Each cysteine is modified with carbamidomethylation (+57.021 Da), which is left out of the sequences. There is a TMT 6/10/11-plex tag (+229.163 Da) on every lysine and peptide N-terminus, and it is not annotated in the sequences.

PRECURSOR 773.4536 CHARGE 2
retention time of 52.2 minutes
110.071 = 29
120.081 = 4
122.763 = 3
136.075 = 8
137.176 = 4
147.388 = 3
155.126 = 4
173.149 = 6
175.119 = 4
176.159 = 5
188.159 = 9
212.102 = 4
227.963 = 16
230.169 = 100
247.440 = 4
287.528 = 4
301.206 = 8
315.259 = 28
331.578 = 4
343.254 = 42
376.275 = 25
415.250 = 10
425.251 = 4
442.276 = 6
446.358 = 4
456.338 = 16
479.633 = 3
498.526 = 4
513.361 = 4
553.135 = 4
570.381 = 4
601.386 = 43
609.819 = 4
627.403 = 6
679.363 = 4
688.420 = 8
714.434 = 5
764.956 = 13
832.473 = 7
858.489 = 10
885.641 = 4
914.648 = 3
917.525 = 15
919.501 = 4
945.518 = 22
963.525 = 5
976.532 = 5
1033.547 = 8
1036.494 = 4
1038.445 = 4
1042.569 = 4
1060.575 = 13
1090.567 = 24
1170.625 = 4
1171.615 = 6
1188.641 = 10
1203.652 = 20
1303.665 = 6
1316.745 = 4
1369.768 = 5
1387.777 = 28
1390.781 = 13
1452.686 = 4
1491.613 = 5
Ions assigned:
376.275 y1 +K
601.386 y3 +PQ
688.420 y4 +S
832.473 y6 +SG
919.501 y7 +S
976.532 y8 +G
1033.547 y9 +G
1090.567 y10 +G
1203.652 y11 +L
343.254 b1 +I
456.338 b2 +L
513.361 b3 +G
570.381 b4 +G
627.403 b5 +G
714.434 b6 +S
858.489 b8 +SG
945.518 b9 +S
1042.569 b10 +P
1170.625 b11 +Q
315.259 a1
917.525 a9
230.169 tag ion
Proposed sequence: ILGGGSSGSPQK 99%
PTMs: only the fixed ones; Monoisotopic mass: 1544.8928 Da; Precursor mass error: -0.1 ppm; Intensity explained: 59%; Backbone bonds with an ion: 10 of 11; Neutral mass: 1544.893 Da; Residues whose order the peaks leave open: S7-G8

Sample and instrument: Biological source: Drosophila melanogaster. Conditions of this sample: material: embryos; time: 18-24 h after egg laying; extract: anti-HA immunoprecipitation; mixed conditions: BRWD3-HA IP and Oregon-R control IP, 3 replicates each. Proteins were proteolysed with trypsin. Instrument and fragmentation method: Orbitrap Fusion, HCD.